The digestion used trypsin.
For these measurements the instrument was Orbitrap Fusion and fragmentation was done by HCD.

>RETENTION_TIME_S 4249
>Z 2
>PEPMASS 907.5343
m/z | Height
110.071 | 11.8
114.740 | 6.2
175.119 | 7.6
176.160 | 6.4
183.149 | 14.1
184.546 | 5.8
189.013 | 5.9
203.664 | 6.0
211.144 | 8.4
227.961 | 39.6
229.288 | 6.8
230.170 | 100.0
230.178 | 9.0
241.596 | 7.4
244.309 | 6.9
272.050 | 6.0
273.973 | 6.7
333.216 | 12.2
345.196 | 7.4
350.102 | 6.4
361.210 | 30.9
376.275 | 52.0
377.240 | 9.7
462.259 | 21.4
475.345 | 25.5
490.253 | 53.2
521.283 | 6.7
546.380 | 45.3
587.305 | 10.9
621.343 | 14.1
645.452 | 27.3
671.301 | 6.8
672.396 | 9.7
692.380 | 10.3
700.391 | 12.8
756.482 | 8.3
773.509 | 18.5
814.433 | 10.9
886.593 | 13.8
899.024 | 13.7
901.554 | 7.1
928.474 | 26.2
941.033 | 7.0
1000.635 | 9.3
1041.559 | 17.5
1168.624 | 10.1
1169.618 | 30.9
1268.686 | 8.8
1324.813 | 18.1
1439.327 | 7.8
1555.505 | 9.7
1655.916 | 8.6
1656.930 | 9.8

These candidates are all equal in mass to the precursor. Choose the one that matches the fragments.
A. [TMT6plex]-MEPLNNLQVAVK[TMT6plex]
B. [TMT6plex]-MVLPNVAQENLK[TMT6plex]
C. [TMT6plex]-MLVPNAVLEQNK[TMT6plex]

The answer is A.

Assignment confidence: almost certain
Matched peaks: 183.149 int(PL-CO) | 211.144 int(PL) | 230.170 intact tag | 333.216 a1 | 361.210 b1 | 376.275 y1 | 462.259 a2 | 475.345 y2 | 490.253 b2 | 546.380 y3 | 587.305 b3 | 645.452 y4 | 672.396 a4 | 700.391 b4 | 756.482 y5-NH3 | 773.509 y5 | 814.433 b5 | 886.593 y6 | 899.024 prec-NH3(2+) | 928.474 b6 | 1000.635 y7 | 1041.559 b7 | 1169.618 b8 | 1268.686 b9 | 1324.813 y10